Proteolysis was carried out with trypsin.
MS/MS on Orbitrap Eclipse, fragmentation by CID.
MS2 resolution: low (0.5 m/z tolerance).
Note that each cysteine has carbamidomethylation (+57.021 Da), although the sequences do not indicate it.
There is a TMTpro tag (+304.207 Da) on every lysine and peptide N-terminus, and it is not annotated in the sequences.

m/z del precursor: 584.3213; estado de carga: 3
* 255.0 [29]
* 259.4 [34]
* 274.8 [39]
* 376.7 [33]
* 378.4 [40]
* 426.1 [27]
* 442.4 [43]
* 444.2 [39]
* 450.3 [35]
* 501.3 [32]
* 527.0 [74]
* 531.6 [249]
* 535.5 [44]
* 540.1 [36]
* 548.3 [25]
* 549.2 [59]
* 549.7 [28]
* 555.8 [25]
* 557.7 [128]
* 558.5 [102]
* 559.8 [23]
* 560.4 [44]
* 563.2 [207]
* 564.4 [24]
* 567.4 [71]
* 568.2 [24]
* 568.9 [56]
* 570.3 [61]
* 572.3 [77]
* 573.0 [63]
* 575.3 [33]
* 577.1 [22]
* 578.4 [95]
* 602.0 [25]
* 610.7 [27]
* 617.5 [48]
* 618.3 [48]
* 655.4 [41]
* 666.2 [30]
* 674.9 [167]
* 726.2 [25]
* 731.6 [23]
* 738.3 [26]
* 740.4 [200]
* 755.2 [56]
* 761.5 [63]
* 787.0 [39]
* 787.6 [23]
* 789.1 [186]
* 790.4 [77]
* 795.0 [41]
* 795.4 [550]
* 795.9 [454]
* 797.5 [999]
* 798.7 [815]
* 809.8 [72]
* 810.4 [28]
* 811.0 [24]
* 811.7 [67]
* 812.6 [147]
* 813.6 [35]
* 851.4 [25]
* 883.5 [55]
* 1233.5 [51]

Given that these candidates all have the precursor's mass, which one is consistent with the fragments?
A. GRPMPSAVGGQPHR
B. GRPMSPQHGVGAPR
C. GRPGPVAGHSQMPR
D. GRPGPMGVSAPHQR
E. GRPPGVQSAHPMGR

The peptide is GRPGPVAGHSQMPR (C).

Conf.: 0.99
Ions assigned: 812.6 = y7; 883.5 = y8 +A; 442.4 = y8^2; 568.9 = y11^2 +GPV; 617.5 = y12^2 +P; 674.9 = b11^2; 740.4 = b12^2 +M; 789.1 = b13^2 +P; 531.6 = y4 or y10-H2O^2; 578.4 = parent-H2O^3; 813.6 = y7 isotope